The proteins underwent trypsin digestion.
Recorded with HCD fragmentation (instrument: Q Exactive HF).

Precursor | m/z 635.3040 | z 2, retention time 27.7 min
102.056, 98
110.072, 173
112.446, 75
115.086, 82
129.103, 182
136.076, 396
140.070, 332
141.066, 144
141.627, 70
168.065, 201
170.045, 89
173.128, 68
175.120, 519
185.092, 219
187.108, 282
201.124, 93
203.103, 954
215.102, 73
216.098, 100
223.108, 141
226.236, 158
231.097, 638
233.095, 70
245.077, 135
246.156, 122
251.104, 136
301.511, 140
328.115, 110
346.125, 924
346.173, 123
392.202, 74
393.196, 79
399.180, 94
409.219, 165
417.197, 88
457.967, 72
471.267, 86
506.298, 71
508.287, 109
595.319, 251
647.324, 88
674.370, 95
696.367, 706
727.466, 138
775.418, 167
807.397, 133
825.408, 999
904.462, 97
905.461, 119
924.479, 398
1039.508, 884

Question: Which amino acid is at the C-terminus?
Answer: R, that is, arginine.

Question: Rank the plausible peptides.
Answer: TEDVETSVYAR
Conf.: almost certain
Other candidates: none close

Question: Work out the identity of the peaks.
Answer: 102.056 -> imm. E | 136.076 -> imm. Y | 175.120 -> y1 | 187.108 -> int. SV | 203.103 -> a2 | 215.102 -> int. DV | 231.097 -> b2 | 245.077 -> int. ED | 246.156 -> y2 | 328.115 -> b3-18 | 346.125 -> b3 | 409.219 -> y3 | 417.197 -> int. VETS | 508.287 -> y4 | 595.319 -> y5 | 696.367 -> y6 | 807.397 -> y7-18 | 825.408 -> y7 | 924.479 -> y8 | 1039.508 -> y9